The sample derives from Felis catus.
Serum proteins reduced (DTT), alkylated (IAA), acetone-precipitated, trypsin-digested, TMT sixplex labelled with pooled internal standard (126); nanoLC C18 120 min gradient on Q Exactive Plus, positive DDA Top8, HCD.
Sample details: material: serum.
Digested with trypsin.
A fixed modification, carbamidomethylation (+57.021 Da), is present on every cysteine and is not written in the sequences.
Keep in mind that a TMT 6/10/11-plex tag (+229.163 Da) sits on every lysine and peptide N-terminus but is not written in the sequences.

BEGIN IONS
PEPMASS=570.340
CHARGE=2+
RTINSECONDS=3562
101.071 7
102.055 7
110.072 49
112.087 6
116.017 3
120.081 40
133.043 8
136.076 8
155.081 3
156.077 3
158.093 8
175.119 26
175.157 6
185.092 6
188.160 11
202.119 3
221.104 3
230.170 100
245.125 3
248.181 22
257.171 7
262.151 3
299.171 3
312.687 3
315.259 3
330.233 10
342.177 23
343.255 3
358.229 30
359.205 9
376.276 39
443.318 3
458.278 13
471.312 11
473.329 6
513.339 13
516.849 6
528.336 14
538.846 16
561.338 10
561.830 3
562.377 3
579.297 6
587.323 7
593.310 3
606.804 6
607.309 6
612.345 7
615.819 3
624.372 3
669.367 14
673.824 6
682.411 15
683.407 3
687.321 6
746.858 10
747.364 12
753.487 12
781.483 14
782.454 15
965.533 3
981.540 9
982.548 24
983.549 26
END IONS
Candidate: QLGPGVPSR
Reliability: 0.99
PTMs: only the fixed ones | Chemical formula: C47[13C]4H87N14[15N]O14 | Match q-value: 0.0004 | Specificity: one end was not made by the enzyme | Residues whose order the peaks leave open: P4-G5
Assignments: whole tag at 230.17, b1 at 358.23, y1 at 175.12, y3-NH3 at 342.18, b5 at 682.41, y8 at 782.45, b6 at 781.48, b3 at 528.34, y7 at 669.37, y4 at 458.28, a6 at 753.49, b2 at 471.31, a1 at 330.23, parent-H2O^2+ at 561.34, y3 at 359.21, y1-NH3 at 158.09, y6 at 612.35, Imm-Q at 101.07, Imm-R-NH3 at 112.09, y2-NH3 at 245.13, parent-NH3^2+ at 561.83, y2 at 262.15, a2 at 443.32